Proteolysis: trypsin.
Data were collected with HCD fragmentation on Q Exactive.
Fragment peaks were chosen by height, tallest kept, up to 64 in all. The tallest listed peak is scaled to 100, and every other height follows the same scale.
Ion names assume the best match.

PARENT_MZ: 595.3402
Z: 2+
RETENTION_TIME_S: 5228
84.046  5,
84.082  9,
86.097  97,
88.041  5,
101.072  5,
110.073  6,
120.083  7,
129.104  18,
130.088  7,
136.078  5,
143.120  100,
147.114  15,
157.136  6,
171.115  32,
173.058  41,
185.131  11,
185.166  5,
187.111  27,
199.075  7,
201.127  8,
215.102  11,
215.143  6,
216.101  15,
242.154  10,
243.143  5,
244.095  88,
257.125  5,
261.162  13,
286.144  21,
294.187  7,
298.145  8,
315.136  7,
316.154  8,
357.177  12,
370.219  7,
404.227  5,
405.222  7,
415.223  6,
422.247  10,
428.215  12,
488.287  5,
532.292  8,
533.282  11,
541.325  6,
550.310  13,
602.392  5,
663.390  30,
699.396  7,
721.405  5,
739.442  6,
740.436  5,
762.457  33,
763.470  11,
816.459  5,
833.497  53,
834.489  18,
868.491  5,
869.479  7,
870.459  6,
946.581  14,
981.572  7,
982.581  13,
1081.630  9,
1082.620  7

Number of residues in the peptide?
It contains 11 residues.

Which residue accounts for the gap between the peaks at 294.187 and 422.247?
The separation is 128.060, consistent with glutamine (Q) at residue mass 128.059.

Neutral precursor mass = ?
First m/z − 1.00728, then × 2: 1188.666 Da.

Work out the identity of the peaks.
imm. Q-NH3: 84.05
imm. K-NH3: 84.08
imm. L/I: 86.10
a1: 88.04
imm. Q: 101.07
imm. F: 120.08
y1-H2O: 129.10
y1-NH3: 130.09
int(AV-CO): 143.12
y1: 147.11
int(AL-CO): 157.14
int(AV): 171.12
b2: 173.06
int(AL): 185.13
a3: 216.10
int(LQ): 242.15
b3: 244.10
int(QQ): 257.13
y2: 294.19
b4: 357.18
y3-NH3: 405.22
y3: 422.25
b5: 428.22
y4-H2O: 532.29
y4-NH3: 533.28
y4: 550.31
y5: 663.39
y6: 762.46
y7-NH3: 816.46
y7: 833.50
y8: 946.58

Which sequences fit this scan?
DGALAVLQQFK
Estimated probability: 0.99
Not ruled out: -

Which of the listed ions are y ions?
y1, y2, y3, y4, y5, y6, y7 and y8.

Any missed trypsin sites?
Missed cleavages: none.

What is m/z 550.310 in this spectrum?
Identity of m/z 550.310: y4 - the last 4 residues (QQFK), charge 1+.